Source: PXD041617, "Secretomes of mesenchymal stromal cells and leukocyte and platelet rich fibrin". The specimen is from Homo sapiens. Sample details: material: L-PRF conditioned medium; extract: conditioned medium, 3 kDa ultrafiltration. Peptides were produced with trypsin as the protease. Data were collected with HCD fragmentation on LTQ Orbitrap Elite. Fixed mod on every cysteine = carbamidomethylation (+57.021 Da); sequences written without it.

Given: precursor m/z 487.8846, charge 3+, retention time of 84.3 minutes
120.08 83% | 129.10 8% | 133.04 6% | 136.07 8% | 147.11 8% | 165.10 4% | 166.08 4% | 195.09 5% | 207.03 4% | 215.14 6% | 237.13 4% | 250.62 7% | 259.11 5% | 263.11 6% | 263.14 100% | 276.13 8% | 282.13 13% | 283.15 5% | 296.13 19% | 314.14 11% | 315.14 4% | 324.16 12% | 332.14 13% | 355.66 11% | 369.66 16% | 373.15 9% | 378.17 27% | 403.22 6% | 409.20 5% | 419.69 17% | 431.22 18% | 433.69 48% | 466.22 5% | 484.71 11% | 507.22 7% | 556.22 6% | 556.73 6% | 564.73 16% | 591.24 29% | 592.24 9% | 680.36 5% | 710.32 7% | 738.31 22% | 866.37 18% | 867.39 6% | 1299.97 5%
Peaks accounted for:
ion	m/z
y(1)	166.08
y(2)	263.14
b(2)	195.09
b(3)	332.14
b(4)	431.22
b(5)	591.24
b(5)²⁺	296.13
b(6)	738.31
b(6)²⁺	369.66
b(7)	866.37
b(7)²⁺	433.69
b(8)²⁺	507.22
b(9)²⁺	564.73
b(3)-H2O	314.14
b(9)-NH3²⁺	556.22
a(4)	403.22
a(6)	710.32
internal-HV	237.13
internal-FQ	276.13
F immonium	120.08
C(cam) immonium	133.04
Putative peptide: HGHVCFQFDAPF
Est. probability: 0.99
Other contenders: none in contention
PTMs: only the fixed ones
Monoisotopic mass: 1460.6296 Da
Error: +1.7 ppm
Backbone bonds with an ion: 10 of 11
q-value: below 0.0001
Precursor neutral mass: 1460.632 Da
Residues whose order the peaks leave open: H1-G2